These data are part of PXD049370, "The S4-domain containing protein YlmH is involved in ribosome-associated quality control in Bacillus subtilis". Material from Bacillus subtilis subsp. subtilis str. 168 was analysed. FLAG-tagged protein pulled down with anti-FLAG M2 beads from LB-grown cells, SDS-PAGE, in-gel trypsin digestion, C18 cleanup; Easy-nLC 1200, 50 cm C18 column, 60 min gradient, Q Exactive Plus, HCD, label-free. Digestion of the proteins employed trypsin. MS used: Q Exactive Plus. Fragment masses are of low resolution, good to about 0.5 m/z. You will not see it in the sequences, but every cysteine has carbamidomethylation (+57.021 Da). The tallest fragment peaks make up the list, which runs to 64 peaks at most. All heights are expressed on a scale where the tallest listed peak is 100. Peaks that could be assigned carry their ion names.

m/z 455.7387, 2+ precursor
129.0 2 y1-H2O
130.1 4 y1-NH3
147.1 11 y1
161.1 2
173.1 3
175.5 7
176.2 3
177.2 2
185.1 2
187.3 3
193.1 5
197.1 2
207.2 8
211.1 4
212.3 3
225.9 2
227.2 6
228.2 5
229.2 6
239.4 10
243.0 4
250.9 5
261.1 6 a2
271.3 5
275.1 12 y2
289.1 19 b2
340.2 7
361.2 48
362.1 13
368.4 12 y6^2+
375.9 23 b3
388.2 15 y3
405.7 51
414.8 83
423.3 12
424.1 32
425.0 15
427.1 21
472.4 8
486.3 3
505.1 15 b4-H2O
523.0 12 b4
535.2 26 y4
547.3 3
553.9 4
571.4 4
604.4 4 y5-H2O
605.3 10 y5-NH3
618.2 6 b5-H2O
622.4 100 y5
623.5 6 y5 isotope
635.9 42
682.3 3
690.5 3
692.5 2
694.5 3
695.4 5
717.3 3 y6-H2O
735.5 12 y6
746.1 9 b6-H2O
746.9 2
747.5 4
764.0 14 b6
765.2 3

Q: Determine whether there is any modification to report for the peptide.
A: Yes, it has formylation on the N-terminus and oxidation on M1.

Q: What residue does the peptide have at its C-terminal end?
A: Lysine (K).

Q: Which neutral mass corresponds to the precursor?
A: 909.463 Da, where the mass equals 2 times (m/z − 1.00728).

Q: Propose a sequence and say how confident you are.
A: (fo)-M(ox)LSFLQK
Chance of being right: 0.90

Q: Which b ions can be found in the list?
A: b2, b3, b4 and b6.